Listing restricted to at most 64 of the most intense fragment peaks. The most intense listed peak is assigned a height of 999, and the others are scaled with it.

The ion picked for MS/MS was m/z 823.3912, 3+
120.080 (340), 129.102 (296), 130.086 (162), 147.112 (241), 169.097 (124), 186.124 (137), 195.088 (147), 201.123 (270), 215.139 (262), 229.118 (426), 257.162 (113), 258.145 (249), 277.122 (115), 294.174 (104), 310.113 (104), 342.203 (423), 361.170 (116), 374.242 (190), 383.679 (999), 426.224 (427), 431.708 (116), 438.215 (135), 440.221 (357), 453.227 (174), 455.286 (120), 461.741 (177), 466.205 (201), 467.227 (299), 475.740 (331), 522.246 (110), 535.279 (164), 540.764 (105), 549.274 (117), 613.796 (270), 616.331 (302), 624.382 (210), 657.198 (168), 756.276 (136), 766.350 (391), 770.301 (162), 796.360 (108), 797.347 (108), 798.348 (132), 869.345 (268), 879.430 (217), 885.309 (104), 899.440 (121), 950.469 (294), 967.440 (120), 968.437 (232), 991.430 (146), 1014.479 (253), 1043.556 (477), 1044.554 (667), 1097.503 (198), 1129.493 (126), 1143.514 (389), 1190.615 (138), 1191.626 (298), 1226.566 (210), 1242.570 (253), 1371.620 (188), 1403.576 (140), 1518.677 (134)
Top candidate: HGDGVK(cam)DIAFEVEDC(cam)DHIVQK
Estimated confidence: likely, 75%
Close rivals: something else, long shot, 25%
Observed mass: 2467.152 Da
Labelled peaks:
120.080 340 Imm-F
129.102 296 y1-H2O
130.086 162 y1-NH3
147.112 241 y1
169.097 124 ?
186.124 137 ?
195.088 147 b2
201.123 270 int. DI-CO
215.139 262 ?
229.118 426 int. DI
257.162 113 y2-H2O
258.145 249 y2-NH3
277.122 115 ?
294.174 104 ?
310.113 104 b3
342.203 423 ?
361.170 116 ?
374.242 190 y3
383.679 999 b7++
426.224 427 ?
431.708 116 b8-NH3++
438.215 135 ?
440.221 357 b8++
453.227 174 ?
455.286 120 ?
461.741 177 ?
466.205 201 b5
467.227 299 b9-NH3++
475.740 331 b9++
522.246 110 ?
535.279 164 ?
540.764 105 b10-NH3++
549.274 117 b10++
613.796 270 b11++
616.331 302 ?
624.382 210 y5
657.198 168 ?
756.276 136 ?
766.350 391 b7
770.301 162 ?
796.360 108 ?
797.347 108 ?
798.348 132 ?
869.345 268 ?
879.430 217 b8
885.309 104 ?
899.440 121 y7
950.469 294 b9
967.440 120 ?
968.437 232 ?
991.430 146 b17++
1014.479 253 y8
1043.556 477 ?
1044.554 667 ?
1097.503 198 b19++
1129.493 126 ?
1143.514 389 y9
1190.615 138 ?
1191.626 298 ?
1226.566 210 b11
1242.570 253 y10
1371.620 188 y11
1403.576 140 ?
1518.677 134 y12

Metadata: The specimen is from Mus musculus. The study asks how amino acids regulate ammonia removal and shows that SIRT4 removes lysine carbamylation from ornithine transcarbamylase (OTC K307) to inactivate it. These two runs are carbamyl-lysine-enriched peptide analyses of mouse liver, used to screen for carbamylated proteins. The sample: material: liver; extract: carbamyl-lysine peptide immunoenrichment. Digestion protease: trypsin. Fragment spectra were generated by HCD and measured on Orbitrap Fusion Lumos.